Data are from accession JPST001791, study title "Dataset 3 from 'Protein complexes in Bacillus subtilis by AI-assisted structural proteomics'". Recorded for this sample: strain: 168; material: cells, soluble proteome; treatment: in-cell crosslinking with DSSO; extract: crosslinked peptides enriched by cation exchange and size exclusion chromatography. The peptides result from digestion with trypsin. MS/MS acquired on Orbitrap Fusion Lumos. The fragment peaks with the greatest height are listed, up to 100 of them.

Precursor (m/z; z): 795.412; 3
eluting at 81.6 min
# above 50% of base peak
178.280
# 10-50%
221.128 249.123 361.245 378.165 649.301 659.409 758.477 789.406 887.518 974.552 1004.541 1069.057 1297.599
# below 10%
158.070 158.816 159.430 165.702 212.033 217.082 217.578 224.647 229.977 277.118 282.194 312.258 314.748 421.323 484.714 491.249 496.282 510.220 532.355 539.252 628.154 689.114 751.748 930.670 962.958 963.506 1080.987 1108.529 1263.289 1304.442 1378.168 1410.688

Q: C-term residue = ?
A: K, that is, lysine.

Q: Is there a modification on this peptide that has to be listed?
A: No, nothing to report.

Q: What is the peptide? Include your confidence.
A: TFELEFAKDTDLSEVQAVLTK, 0.99

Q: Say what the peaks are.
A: 361.245 -> y3; 659.409 -> y6; 758.477 -> y7; 887.518 -> y8; 974.552 -> y9; 249.123 -> b2; 378.165 -> b3; 491.249 -> b4; 1297.599 -> b11; 649.301 -> b11++; 1410.688 -> b12; 962.958 -> b17++; 221.128 -> a2; 789.406 -> precursor-H2O+++; 217.082 -> internal DT; 277.118 -> internal FE

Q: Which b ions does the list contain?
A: b2, b3, b4, b11, b12 and b17.

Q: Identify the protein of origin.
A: Uncharacterized protein YozO (yozO, O31847), residues 90 to 110.